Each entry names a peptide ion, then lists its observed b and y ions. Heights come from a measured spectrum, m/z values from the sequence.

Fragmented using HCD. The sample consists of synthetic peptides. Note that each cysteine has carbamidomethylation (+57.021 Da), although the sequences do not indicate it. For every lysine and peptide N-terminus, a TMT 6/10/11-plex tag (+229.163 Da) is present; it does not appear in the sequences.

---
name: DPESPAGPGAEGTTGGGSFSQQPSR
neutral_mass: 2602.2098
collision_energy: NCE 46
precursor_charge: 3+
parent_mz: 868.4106
mz: [175.119, 262.151, 345.197, 359.204, 442.250, 487.262, 571.292, 615.321, 658.325, 702.353, 755.377, 826.414, 849.421, 883.436, 936.453, 993.475, 1037.510, 1050.496, 1107.518, 1108.547, 1208.565, 1366.635]
intensity: [0.24, 0.04, 1.00, 0.40, 0.08, 0.09, 0.44, 0.07, 0.51, 0.12, 0.05, 0.30, 0.07, 0.34, 0.06, 0.07, 0.05, 0.10, 0.17, 0.09, 0.07, 0.04]
annotation: ["y1", "y2", "b1", "y3", "b2", "y4", "b3", "y5", "b4", "y6", "b5", "b6", "y7", "b7", "y8", "y9", "b9", "y10", "y11", "b10", "y12", "y14"]

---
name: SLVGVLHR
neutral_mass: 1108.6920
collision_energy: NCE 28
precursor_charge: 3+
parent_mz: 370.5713
mz: [156.593, 175.119, 213.135, 262.669, 291.180, 312.178, 317.202, 340.714, 425.262, 430.286, 524.330, 529.355, 581.352, 586.376, 680.420, 685.445, 798.529]
intensity: [0.06, 0.20, 0.20, 0.07, 0.16, 0.38, 0.13, 0.03, 0.77, 1.00, 0.11, 0.17, 0.66, 0.77, 0.02, 0.19, 0.02]
annotation: ["y2^2", "y1", "y3^2", "y4^2", "y5^2", "y2", "b1", "y6^2", "y3", "b2", "y4", "b3", "y5", "b4", "y6", "b5", "b6"]

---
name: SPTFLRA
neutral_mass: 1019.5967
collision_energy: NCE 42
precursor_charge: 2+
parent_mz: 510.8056
mz: [246.156, 317.202, 359.240, 466.282, 506.309, 515.303, 607.356, 662.371, 704.409, 775.455]
intensity: [0.13, 0.78, 0.08, 0.12, 0.08, 0.95, 0.07, 1.00, 0.46, 0.19]
annotation: ["y2", "b1", "y3", "b6^2", "y4", "b3", "y5", "b4", "y6", "b5"]

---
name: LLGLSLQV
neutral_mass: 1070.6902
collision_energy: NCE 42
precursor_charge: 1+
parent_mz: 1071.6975
mz: [246.145, 343.254, 456.338, 513.360, 626.444, 713.476, 826.560]
intensity: [0.01, 1.00, 0.47, 0.83, 0.29, 0.20, 0.02]
annotation: ["y2", "b1", "b2", "b3", "b4", "b5", "b6"]

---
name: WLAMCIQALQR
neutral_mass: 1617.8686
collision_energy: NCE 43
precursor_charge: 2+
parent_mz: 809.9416
mz: [175.119, 303.178, 416.250, 487.299, 529.334, 600.371, 615.357, 728.441, 731.411, 888.472, 891.442, 1004.526, 1019.513, 1090.550, 1132.584, 1203.622]
intensity: [0.70, 0.12, 1.00, 0.16, 0.51, 0.71, 0.09, 0.11, 0.46, 0.12, 0.47, 0.12, 0.10, 0.24, 0.09, 0.21]
annotation: ["y1", "y2", "b1", "y4", "b2", "b3", "y5", "y6", "b4", "y7", "b5", "b6", "y8", "y9", "b7", "b8"]

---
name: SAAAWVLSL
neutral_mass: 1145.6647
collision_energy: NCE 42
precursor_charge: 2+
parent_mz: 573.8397
mz: [132.102, 219.134, 317.202, 388.239, 431.286, 459.276, 530.314, 688.403, 716.393, 815.461]
intensity: [0.11, 0.20, 0.04, 0.08, 0.03, 0.30, 1.00, 0.19, 0.63, 0.17]
annotation: ["y1", "y2", "b1", "b2", "y4", "b3", "b4", "y6", "b5", "b6"]

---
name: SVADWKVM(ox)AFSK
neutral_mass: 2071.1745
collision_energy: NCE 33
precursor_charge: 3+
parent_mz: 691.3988
mz: [317.202, 416.271, 463.308, 573.340, 602.335, 610.376, 622.874, 681.413, 696.391, 735.931]
intensity: [0.11, 0.11, 0.11, 0.44, 1.00, 0.22, 0.44, 0.22, 0.11, 0.67]
annotation: ["b1", "b2", "y2", "b6^2", "b4", "y3", "b7^2", "y4", "b8^2", "y8^2"]

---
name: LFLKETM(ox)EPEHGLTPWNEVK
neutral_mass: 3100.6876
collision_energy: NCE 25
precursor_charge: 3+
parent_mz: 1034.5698
mz: [343.254, 376.276, 475.344, 603.407, 604.387, 705.391, 718.430, 733.920, 818.438, 846.968, 915.497, 944.008, 1000.550, 1001.562, 1007.001, 1051.074, 1102.609, 1215.693, 1250.151, 1272.715, 1314.183, 1363.717, 1466.833]
intensity: [0.04, 0.25, 0.12, 0.04, 0.04, 0.17, 0.08, 0.21, 0.25, 0.17, 0.29, 0.12, 0.29, 1.00, 0.25, 0.50, 0.25, 0.04, 0.04, 0.25, 0.04, 0.08, 0.08]
annotation: ["b1", "y1", "y2", "b3", "y3", "y10^2", "y4", "b8^2", "y12^2", "b10^2", "b11^2", "b12^2", "b13^2", "y6", "y15^2", "b14^2", "y7", "y8", "y17^2", "y9", "b18^2", "b19^2", "b8"]

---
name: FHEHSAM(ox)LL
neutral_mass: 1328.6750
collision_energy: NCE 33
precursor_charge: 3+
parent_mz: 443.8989
mz: [132.102, 245.186, 257.652, 322.174, 390.703, 434.219, 469.738, 514.298, 543.255, 643.340, 780.399]
intensity: [0.43, 0.04, 0.09, 0.04, 0.44, 0.65, 1.00, 0.26, 0.91, 0.17, 0.06]
annotation: ["y1", "y2", "b2^2", "b3^2", "b4^2", "b5^2", "b6^2", "b2", "b7^2", "b3", "b4"]

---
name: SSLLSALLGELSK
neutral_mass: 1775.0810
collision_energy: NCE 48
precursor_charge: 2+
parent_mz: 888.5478
mz: [317.202, 376.276, 404.234, 463.308, 517.318, 576.392, 630.402, 705.434, 717.434, 762.456, 788.472, 875.540, 901.556, 988.624, 1014.640]
intensity: [0.48, 0.28, 1.00, 0.27, 0.73, 0.14, 0.46, 0.04, 0.49, 0.10, 0.25, 0.05, 0.11, 0.02, 0.03]
annotation: ["b1", "y1", "b2", "y2", "b3", "y3", "b4", "y4", "b5", "y5", "b6", "y6", "b7", "y7", "b8"]

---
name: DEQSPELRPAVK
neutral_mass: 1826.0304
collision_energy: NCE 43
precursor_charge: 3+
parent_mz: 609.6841
mz: [322.221, 345.197, 376.276, 400.271, 456.813, 474.240, 475.344, 521.335, 546.381, 569.861, 592.809, 602.298, 613.377, 643.434, 676.854, 677.406, 689.330, 726.388, 741.927, 786.383, 912.619, 915.426, 1028.510, 1138.715, 1225.747]
intensity: [0.17, 0.70, 0.80, 0.08, 0.67, 0.49, 0.40, 0.01, 0.27, 0.11, 0.14, 0.49, 0.07, 1.00, 0.03, 0.08, 0.55, 0.02, 0.16, 0.03, 0.02, 0.32, 0.07, 0.04, 0.02]
annotation: ["y4^2", "b1", "y1", "y5^2", "y6^2", "b2", "y2", "y7^2", "y3", "y8^2", "b8^2", "b3", "y9^2", "y4", "b10^2", "y10^2", "b4", "b11^2", "y11^2", "b5", "y6", "b6", "b7", "y8", "y9"]

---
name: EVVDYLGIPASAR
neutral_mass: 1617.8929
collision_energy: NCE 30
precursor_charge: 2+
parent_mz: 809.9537
mz: [175.119, 359.213, 458.281, 501.278, 557.350, 671.383, 672.377, 784.468, 835.440, 947.531, 948.524, 1005.545, 1062.558, 1118.630, 1161.626, 1260.695]
intensity: [0.25, 0.61, 0.52, 0.48, 0.24, 0.23, 1.00, 0.19, 0.25, 0.85, 0.66, 0.37, 0.23, 0.34, 0.25, 0.17]
annotation: ["y1", "b1", "b2", "y5", "b3", "y7", "b4", "y8", "b5", "y9", "b6", "b7", "y10", "b8", "y11", "y12"]